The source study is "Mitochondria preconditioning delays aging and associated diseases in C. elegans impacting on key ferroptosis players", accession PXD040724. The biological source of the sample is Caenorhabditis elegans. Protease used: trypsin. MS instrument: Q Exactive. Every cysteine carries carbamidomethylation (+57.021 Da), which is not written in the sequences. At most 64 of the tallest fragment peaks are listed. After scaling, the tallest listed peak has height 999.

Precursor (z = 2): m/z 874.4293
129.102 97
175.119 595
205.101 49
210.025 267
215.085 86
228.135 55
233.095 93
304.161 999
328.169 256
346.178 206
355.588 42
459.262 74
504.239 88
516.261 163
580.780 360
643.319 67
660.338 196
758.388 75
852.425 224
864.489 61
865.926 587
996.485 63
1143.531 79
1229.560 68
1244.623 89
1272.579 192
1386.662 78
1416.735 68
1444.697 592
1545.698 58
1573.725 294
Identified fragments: y1 = 175.119, a2 = 205.101, b2-H2O = 215.085, b2 = 233.095, y2 = 304.161, b3-H2O = 328.169, b3 = 346.178, b4 = 459.262, y4 = 504.239, y8(2+) = 516.261, y9(2+) = 580.780, y5-NH3 = 643.319, y5 = 660.338, y12(2+) = 758.388, precursor-NH3(2+) = 865.926, y9-NH3 = 1143.531, b10 = 1244.623, y10-NH3 = 1272.579, b12 = 1444.697, b13 = 1573.725
Assignment: MTLLEEELERAEER
P(correct): 0.99
Other possibilities: none
PTMs: none
Taxon: Caenorhabditis elegans
Observed mass: 1746.844 Da
Order not fixed by the main ion series: M1-T2, E7-E9, A11-E12